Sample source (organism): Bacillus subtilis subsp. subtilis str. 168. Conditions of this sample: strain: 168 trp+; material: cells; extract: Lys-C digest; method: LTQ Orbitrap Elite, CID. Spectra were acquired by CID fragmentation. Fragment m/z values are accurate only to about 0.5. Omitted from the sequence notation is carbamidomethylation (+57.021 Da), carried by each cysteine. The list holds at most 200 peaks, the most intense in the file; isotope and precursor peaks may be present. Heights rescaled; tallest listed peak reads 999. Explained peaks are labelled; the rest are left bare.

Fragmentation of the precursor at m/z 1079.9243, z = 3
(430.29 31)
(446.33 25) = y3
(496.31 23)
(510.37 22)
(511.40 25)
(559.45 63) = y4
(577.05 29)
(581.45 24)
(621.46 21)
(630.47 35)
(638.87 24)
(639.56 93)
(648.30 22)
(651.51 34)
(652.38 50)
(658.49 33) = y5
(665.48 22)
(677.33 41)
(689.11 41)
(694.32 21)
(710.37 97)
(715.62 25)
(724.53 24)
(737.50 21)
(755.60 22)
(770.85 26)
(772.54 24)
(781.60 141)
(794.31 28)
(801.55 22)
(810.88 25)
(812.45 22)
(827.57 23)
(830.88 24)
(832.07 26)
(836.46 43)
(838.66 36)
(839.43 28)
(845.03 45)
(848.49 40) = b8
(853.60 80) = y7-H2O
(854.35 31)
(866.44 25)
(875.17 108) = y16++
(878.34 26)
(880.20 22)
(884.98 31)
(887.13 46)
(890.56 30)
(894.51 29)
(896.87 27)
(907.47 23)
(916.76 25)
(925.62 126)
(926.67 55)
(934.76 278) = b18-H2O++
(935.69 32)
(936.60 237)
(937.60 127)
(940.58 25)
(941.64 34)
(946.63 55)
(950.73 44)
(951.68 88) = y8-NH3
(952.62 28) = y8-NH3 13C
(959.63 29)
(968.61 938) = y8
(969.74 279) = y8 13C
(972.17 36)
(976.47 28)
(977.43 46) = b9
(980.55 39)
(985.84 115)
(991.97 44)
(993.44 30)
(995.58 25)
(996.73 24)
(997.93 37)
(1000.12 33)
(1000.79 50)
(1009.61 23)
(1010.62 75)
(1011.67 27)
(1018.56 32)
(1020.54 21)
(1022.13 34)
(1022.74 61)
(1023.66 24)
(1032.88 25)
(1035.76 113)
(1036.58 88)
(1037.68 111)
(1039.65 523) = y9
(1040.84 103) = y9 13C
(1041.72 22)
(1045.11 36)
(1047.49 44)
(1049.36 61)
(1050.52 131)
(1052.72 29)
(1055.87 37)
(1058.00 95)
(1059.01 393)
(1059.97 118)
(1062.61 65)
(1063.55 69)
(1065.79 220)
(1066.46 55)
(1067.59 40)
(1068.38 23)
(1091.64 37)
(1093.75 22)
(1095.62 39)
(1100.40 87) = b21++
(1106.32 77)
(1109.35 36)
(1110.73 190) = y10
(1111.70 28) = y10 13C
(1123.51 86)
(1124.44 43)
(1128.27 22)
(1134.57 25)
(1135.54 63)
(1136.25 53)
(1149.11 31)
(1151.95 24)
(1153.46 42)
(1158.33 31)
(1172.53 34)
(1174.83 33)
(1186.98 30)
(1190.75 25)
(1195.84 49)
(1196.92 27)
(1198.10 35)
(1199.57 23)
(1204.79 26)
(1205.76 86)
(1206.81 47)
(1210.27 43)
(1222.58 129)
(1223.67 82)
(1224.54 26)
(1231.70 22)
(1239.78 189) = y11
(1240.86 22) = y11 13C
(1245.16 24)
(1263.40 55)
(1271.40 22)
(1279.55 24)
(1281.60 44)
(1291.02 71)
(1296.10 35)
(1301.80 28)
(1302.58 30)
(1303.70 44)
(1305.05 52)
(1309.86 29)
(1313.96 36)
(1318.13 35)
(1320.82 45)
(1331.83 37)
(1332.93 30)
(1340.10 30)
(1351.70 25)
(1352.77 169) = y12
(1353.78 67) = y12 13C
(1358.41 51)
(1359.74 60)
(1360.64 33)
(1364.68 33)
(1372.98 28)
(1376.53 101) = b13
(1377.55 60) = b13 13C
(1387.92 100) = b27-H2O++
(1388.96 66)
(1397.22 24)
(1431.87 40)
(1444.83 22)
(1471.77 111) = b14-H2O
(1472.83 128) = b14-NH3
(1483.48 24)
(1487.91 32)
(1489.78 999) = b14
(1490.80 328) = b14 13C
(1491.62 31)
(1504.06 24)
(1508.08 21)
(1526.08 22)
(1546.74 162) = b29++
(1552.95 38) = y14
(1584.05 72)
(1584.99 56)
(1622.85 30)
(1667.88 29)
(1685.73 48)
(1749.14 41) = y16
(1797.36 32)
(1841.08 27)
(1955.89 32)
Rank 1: IGMTQVFAENGDLIPVTVIEAAPNVVLQK(carb)K
P(correct): 0.90
Other contenders: -
Elemental formula: C145H241N37O44S | Monoisotopic mass: 3236.7479 Da | Precursor mass error: +1.0 ppm | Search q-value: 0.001 | Protein match: Large ribosomal subunit protein uL3 (rplC, P42920) | Residues: 10-39 | Protein's organism: Bacillus subtilis | Residues whose order the peaks leave open: I1-A8, N10-L13, P15-V16, T17-V18, P23-V25, Q28-K29